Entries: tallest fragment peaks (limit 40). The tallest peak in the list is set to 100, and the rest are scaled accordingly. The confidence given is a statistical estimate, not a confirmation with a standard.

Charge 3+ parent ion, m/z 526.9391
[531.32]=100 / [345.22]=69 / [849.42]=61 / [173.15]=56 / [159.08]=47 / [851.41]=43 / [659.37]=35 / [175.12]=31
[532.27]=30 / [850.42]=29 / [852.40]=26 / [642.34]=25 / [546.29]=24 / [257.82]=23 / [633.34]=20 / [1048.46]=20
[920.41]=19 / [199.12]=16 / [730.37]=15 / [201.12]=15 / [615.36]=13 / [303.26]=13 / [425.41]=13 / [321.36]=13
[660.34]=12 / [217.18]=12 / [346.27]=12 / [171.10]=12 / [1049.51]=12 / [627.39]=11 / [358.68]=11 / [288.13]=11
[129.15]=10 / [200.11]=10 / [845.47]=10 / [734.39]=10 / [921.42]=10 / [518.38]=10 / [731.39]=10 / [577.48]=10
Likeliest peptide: FRELSTDAQWGIR (near certain, 99%)
PTMs: none
Elemental formula: C70H107N21O21
Theoretical neutral mass: 1577.7950 Da
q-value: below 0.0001
From protein: Kinetochore-associated protein 1 (KNTC1, P50748)
Organism: Homo sapiens
Ions assigned: 159.08 (immonium W) | 173.15 (y3(2+)) | 175.12 (y1) | 217.18 (b3(2+)) | 288.13 (y2) | 345.22 (y3) | 358.68 (b6-18(2+)) | 425.41 (b7(2+)) | 531.32 (y4) | 532.27 (y4 isotope) | 546.29 (b4) | 615.36 (b5-18) | 633.34 (b5) | 642.34 (y5-17) | 659.37 (y5) | 660.34 (y5 isotope) | 730.37 (y6) | 734.39 (b6) | 845.47 (y7) | 849.42 (b7) | 850.42 (b7 isotope) | 920.41 (b8) | 921.42 (b8 isotope) | 1048.46 (b9) | 1049.51 (b9 isotope)

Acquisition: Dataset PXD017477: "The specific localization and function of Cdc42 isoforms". Taxonomy: Homo sapiens. Recorded for this sample: strain: HEK; material: cell lysate; extract: GFP-Trap immunoprecipitation, on-bead trypsin/LysC digest; time: 2 days after transfection. Protein digestion was performed with trypsin. Instrument and fragmentation method: Orbitrap Fusion, HCD. The fragment scans are low resolution (about ±0.5 m/z).